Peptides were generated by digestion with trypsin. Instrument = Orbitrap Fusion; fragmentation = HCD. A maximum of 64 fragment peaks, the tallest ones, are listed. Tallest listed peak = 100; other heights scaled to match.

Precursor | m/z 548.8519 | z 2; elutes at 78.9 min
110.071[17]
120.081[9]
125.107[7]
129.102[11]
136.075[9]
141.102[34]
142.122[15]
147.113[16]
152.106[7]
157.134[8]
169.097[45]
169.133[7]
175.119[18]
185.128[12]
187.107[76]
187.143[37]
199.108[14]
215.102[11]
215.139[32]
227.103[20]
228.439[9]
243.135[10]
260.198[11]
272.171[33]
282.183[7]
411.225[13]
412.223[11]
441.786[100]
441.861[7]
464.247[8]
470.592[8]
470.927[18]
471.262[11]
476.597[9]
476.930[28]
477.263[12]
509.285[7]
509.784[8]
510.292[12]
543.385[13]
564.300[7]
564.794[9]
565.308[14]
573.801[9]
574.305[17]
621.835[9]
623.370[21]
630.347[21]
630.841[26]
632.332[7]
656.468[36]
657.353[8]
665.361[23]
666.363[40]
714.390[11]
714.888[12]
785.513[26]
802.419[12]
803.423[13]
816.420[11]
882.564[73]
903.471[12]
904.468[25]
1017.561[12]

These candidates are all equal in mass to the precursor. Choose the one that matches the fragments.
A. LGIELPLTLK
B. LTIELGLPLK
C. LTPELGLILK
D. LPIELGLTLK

Candidate C. Ion types: b and y; matched: 3 for A, 5 for B, 8 for C and 3 for D.

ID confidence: 99%
Explained peaks: {"y1-18": 129.10, "y1": 147.11, "a2": 187.14, "b2": 215.14, "y2": 260.20, "y8(2+)": 441.79, "internal-PELGL": 510.29, "y5": 543.39, "y6": 656.47, "y7": 785.51, "y8": 882.56}